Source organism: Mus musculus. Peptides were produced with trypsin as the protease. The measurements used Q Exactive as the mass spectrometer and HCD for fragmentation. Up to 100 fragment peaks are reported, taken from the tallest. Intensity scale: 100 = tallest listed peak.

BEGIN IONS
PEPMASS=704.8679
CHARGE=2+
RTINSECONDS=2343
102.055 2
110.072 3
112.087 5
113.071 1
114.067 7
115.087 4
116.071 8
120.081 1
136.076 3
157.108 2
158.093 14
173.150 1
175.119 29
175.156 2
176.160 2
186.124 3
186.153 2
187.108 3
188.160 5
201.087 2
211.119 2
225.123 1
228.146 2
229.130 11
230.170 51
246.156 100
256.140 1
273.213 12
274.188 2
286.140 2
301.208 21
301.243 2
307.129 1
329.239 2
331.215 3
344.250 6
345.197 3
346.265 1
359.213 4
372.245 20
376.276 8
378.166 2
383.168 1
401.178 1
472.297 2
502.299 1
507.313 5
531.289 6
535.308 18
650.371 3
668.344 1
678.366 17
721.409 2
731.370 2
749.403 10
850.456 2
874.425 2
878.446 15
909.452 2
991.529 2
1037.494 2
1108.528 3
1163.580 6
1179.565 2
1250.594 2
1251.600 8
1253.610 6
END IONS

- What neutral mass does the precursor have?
  It comes to 1407.721 Da, via (m/z − 1.00728) × 2.

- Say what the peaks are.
  y1 = 175.119, y2 = 246.156, y5 = 531.289, y7 = 731.370, y8 = 874.425, y9 = 1037.494, y10 = 1108.528, b1 = 301.208, b2 = 372.245, b3 = 535.308, b4 = 678.366, b5 = 749.403, b6 = 878.446, b7 = 991.529, b9 = 1163.580, y1-18 = 157.108, y1-17 = 158.093, y2-18 = 228.146, y2-17 = 229.130, y4-17 = 401.178, a1 = 273.213, a2 = 344.250, a3 = 507.313, a4 = 650.371, a5 = 721.409, a6 = 850.456, internal AE = 201.087, internal LGD = 286.140, internal YE[+14.0157] = 307.129, internal AYE[+14.0157] = 378.166, imm E = 102.055, imm R-17 = 112.087, imm Y = 136.076, whole tag = 230.170

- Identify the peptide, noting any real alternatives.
  [+229.1629]-AAYE[+14.0157]AELGDAR
Assignment confidence: very likely

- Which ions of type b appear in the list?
  b1, b2, b3, b4, b5, b6, b7 and b9.

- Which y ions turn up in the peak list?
  y1, y2, y5, y7, y8, y9 and y10.

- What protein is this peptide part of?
  Prelamin-A/C (Lmna, P48678), residues 79 to 89.

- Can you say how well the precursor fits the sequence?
  theoretical_mz=704.8671; error=+1.1 ppm.